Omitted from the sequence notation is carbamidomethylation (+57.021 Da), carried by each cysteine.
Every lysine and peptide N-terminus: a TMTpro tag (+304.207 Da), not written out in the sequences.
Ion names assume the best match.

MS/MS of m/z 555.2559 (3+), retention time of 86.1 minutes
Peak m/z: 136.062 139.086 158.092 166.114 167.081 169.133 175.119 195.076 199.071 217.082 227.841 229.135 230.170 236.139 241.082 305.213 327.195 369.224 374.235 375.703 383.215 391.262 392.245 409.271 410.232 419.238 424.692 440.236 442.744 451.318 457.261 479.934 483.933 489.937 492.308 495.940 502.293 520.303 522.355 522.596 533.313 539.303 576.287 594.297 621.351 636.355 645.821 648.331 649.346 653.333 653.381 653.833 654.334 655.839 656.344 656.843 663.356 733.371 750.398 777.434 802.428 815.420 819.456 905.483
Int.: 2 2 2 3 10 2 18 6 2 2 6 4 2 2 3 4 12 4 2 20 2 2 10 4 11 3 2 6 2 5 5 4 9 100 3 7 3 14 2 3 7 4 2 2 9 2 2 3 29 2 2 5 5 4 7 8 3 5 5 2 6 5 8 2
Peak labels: 158.092 (y1-NH3) | 166.114 (y2(2+)) | 175.119 (y1) | 229.135 (y4-H3PO4(2+)) | 305.213 (cleaved tag) | 327.195 (y6-H3PO4(2+)) | 392.245 (b1) | 457.261 (y4-H3PO4) | 492.308 (a2) | 502.293 (b2-H2O) | 520.303 (b2) | 522.596 (parent-H3PO4(3+)) | 621.351 (a3) | 649.346 (b3) | 653.381 (y6-H3PO4) | 815.420 (b5-H3PO4)
Potential peptides:
  SQEPS(ph)PVGS(ph)RR | high
Formula: C56[13C]7H109N19[15N]2O27P2
Calculated monoisotopic mass: 1662.7453 Da
Matched intensity: 29%
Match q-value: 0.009
Residues the ladder does not order: P4-S9

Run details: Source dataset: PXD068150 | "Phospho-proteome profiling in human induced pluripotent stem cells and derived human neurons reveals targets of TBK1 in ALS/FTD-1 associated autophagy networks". The sample originates from Homo sapiens. Sample conditions: method: TMTpro 18-plex, Orbitrap HCD MS2. Cleavage enzyme: trypsin. MS2 fragmentation method: HCD.